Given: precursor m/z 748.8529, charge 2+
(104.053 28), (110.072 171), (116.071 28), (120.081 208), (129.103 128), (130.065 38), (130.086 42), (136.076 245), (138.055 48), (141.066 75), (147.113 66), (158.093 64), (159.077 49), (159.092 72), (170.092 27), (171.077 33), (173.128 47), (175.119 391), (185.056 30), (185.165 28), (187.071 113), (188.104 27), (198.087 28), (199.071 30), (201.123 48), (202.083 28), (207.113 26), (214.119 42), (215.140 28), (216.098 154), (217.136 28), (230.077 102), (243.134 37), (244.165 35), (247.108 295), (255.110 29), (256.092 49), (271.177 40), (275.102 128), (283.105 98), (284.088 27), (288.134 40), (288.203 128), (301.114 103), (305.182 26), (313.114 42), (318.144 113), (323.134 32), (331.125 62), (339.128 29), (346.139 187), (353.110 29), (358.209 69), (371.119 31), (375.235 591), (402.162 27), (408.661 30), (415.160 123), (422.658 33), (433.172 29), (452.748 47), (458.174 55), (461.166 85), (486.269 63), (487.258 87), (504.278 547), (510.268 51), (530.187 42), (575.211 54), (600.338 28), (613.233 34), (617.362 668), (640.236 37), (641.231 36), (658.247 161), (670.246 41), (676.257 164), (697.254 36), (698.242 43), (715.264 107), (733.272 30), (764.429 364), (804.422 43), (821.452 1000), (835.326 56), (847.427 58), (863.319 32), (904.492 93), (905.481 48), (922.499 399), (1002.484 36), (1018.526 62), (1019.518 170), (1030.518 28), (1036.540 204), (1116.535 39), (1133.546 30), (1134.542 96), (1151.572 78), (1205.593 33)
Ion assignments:
  120.081 immonium F
  136.076 immonium Y
  141.066 int. TG-H2O
  158.093 y1-NH3
  159.077 int. TG
  173.128 int. SL-CO
  175.119 y1
  187.071 int. AD
  188.104 int. NT-CO
  198.087 int. NT-H2O
  201.123 int. SL
  202.083 int. DN-CO
  215.140 int. LE-CO
  216.098 int. NT
  230.077 int. DN
  243.134 int. LE
  247.108 a2
  271.177 y2-NH3
  275.102 b2
  288.203 y2
  301.114 int. ADN
  313.114 int. DNT-H2O
  318.144 a3
  331.125 int. DNT
  346.139 b3
  358.209 y3-NH3
  375.235 y3
  402.162 int. ADNT
  433.172 a4
  452.748 y8-H2O 2+
  461.166 b4
  486.269 y4-H2O
  504.278 y4
  575.211 b5
  600.338 y5-NH3
  617.362 y5
  658.247 b6-H2O
  676.257 b6
  715.264 b7-H2O
  733.272 b7
  764.429 y6
  804.422 y7-NH3
  821.452 y7
  863.319 b8-NH3
  904.492 y8-H2O
  905.481 y8-NH3
  922.499 y8
  1018.526 y9-H2O
  1019.518 y9-NH3
  1036.540 y9
  1134.542 y10-NH3
  1151.572 y10
Possible peptides:
1) [Gln->pyro-Glu]-QYADNTGFLESLR (confidence 0.99)
PTMs: cyclisation to pyroglutamate on the N-terminus; Elemental formula: C66H97N17O23; Precursor mass error: -2.1 ppm; Explained intensity: 78%; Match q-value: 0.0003; Neutral mass: 1495.691 Da

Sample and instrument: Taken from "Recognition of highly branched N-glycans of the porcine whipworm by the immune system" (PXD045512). The material is from Trichuris suis. SDS-PAGE band excised, reduced, alkylated, in-gel trypsin digestion; nano-LC on Acclaim PepMap C18 (25 cm) with acetonitrile/formic acid gradient; Q Exactive HF Orbitrap, positive mode, top-10 HCD data-dependent acquisition. Digestion was done with trypsin.